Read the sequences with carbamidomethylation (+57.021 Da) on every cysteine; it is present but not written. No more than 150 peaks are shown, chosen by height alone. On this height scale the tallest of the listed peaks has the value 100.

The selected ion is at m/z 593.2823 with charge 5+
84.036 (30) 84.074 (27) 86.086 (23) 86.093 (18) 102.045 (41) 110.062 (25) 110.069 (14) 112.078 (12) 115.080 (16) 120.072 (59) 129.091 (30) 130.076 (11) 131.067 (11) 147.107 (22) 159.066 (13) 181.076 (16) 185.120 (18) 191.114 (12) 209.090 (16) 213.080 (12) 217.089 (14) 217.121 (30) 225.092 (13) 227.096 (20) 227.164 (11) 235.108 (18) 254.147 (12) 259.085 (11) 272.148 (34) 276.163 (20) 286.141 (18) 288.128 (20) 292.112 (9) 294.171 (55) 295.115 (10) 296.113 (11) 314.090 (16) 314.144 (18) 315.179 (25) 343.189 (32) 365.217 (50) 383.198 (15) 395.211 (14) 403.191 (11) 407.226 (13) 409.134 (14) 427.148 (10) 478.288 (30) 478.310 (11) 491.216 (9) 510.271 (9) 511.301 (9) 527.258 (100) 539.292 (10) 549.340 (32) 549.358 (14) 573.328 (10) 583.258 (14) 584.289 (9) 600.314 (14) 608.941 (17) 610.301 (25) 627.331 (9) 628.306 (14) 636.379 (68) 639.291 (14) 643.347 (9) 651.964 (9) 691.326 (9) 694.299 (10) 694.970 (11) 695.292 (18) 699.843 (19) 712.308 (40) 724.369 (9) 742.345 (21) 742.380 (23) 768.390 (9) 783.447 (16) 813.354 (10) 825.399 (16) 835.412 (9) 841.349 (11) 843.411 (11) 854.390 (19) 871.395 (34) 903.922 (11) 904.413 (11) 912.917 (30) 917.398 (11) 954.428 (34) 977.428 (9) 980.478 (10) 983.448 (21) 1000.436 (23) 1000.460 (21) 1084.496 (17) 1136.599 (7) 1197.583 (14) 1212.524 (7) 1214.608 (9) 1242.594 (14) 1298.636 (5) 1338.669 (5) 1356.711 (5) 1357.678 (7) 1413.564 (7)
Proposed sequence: GTRPDTNEEIERHSSDEEPFSALAFK
Match probability: 0.99
Theoretical neutral mass: 2961.3741 Da; Share of listed intensity explained: 29%; Cleavages seen: 15 of 25; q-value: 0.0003; Protein: Elongation factor G (fusA, P80868); Location: 289-314; Taxon: Bacillus subtilis
Annotation: y3 365.217, y4 478.310, y5 549.340, y6 636.379, y7 783.447, b3 315.179, b5 527.258, b6 628.306, b7 742.345, b8 871.395, b9 1000.436, b12 2+ 699.843, b16 2+ 912.917, b16 3+ 608.941, b17 2+ 977.428, b17 3+ 651.964, b18 3+ 694.970, b4-NH3 395.211, b6-H2O 610.301, b12-NH3 2+ 691.326, b16-H2O 2+ 903.922, a6 600.314, imm H 110.069

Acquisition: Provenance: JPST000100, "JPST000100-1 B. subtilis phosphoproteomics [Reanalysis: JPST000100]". Material from Bacillus subtilis was analysed. Sample details: extract: phosphopeptide enrichment. The protease used was trypsin. Instrument of acquisition: TripleTOF 5600.